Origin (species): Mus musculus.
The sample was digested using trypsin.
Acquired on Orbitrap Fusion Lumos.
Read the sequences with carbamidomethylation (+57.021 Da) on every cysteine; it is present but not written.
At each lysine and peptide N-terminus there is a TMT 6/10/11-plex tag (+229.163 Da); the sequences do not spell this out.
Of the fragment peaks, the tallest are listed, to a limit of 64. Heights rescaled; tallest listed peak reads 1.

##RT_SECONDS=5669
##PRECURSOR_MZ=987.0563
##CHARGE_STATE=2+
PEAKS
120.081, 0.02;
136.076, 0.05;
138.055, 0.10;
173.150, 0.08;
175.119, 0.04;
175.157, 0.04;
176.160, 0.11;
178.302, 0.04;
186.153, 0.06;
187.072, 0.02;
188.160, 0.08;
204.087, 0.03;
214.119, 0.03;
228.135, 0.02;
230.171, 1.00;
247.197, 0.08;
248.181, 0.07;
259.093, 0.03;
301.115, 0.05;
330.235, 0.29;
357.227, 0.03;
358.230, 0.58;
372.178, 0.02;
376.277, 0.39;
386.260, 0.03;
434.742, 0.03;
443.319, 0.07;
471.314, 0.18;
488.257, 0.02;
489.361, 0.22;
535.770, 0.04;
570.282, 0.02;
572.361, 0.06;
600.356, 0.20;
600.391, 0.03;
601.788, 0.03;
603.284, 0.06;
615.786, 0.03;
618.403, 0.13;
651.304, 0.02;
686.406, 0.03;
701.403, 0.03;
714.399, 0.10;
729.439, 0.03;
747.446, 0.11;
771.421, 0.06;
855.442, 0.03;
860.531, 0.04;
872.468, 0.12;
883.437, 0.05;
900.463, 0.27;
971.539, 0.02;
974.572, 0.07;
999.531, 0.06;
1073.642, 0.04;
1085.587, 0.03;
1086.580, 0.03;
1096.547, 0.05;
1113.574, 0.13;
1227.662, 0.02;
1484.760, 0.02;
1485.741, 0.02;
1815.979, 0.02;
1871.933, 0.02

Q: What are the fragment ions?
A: int GE = 187.07; int VN = 214.12; int NI = 228.14; whole tag = 230.17; int EE = 259.09; int ENG = 301.12; a1 = 330.24; b1 = 358.23; int IEE = 372.18; y1 = 376.28; a2 = 443.32; b2 = 471.31; y2 = 489.36; a3 = 572.36; b3 = 600.36; y3-18 = 600.39; y3 = 618.40; a4 = 686.41; b4 = 714.40; y4-18 = 729.44; y4 = 747.45; b5 = 771.42; y5 = 860.53; a6 = 872.47; b6-17 = 883.44; b6 = 900.46; a7 = 971.54; y6 = 974.57; b7 = 999.53; y7 = 1073.64; a8 = 1085.59; b8-17 = 1096.55; b8 = 1113.57

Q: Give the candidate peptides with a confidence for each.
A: {"QLENGEVNIEELK": "99%"}

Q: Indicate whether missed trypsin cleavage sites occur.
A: None present.

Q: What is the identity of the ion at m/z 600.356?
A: m/z: 600.356 | Ion: b3 | Description: the first 3 residues (QLE), charge 1+

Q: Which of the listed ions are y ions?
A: y1, y2, y3, y4, y5, y6 and y7.

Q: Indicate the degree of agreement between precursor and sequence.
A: Calculation gives m/z 987.0514, hence an error of +5.0 ppm.